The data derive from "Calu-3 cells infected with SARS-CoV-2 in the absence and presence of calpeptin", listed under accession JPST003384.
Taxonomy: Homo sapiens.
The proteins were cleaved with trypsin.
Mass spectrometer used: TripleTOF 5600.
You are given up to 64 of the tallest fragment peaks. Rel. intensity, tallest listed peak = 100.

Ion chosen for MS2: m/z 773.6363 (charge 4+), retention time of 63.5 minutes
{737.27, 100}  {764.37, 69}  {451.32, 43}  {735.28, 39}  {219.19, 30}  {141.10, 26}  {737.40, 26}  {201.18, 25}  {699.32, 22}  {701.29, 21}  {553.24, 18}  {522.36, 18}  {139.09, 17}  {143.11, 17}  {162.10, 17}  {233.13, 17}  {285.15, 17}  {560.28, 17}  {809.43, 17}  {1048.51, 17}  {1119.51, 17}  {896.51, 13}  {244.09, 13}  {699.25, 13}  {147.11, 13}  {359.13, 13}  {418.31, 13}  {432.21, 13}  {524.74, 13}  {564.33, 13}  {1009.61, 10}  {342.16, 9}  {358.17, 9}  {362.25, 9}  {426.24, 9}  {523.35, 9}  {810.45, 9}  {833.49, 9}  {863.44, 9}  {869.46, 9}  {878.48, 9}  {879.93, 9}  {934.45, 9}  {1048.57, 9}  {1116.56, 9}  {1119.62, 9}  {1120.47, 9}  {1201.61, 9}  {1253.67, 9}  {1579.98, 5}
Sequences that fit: {"(itraq8)-AEGSDVANAVLDGADC(mmts)IMLSGETAK(itraq8)": "highly likely"}
Modified residues: an iTRAQ 8-plex tag on the N-terminus, methylthio (MMTS) blocking on C16 and an iTRAQ 8-plex tag on K25; Calculated mass: 3090.5133 Da; Precursor error: +0.9 ppm; Cleavages seen: 6 of 24; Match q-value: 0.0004; Protein: Pyruvate kinase PKM (PKM, P14618); Species: Homo sapiens
Ions assigned:
mz,ion
764.37,b5
451.32,y1
522.36,y2
1048.51,b8
896.51,y6
244.09,int. DGA
863.44,b6
878.48,y6-H2O
1201.61,b10-NH3